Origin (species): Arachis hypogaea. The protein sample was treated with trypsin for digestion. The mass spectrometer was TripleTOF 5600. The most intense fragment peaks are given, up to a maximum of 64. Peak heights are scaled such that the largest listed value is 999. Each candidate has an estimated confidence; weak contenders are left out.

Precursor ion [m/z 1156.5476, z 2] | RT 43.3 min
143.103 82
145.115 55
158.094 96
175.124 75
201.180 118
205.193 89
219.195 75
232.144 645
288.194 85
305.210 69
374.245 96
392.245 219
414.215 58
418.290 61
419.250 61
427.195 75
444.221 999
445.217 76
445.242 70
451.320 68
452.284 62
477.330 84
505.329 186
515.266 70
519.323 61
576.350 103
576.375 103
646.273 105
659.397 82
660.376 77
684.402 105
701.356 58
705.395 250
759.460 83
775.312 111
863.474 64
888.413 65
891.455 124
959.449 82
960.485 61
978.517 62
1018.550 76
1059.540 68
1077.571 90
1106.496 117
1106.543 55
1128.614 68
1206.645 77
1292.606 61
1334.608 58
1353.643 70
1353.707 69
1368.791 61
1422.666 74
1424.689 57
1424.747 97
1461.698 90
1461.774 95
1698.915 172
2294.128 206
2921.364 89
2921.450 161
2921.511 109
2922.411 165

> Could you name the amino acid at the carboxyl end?
R, arginine.

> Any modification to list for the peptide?
Yes, specifically an iTRAQ 8-plex tag on the N-terminus.

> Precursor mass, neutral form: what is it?
The value is 2311.081 Da, the product of (m/z − 1.00728) and 2.

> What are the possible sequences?
(itraq8)-SLAEGESVEFAIESDPDGR
Confidence: very strong

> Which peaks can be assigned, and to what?
444.221 (y(4)), 232.144 (y(2)), 705.395 (b(4)), 392.245 (b(1)), 505.329 (b(2)), 1106.496 (y(10)), 775.312 (y(7)), 646.273 (y(6)), 576.375 (b(3)), 1424.747 (b(11)), 158.094 (y(1)-17), 1077.571 (b(8)), 477.330 (a(2)), 959.449 (y(9)), 427.195 (y(4)-17), 1353.707 (b(10)), 888.413 (y(8)), 978.517 (b(7)), 960.485 (b(7)-18), 1334.608 (y(12))

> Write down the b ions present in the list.
b1, b2, b3, b4, b7, b8, b10 and b11.

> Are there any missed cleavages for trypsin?
Count: 0.

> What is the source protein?
Uncharacterized protein (Ahy_B03g067931, A0A445A8H5), residues 43 to 61.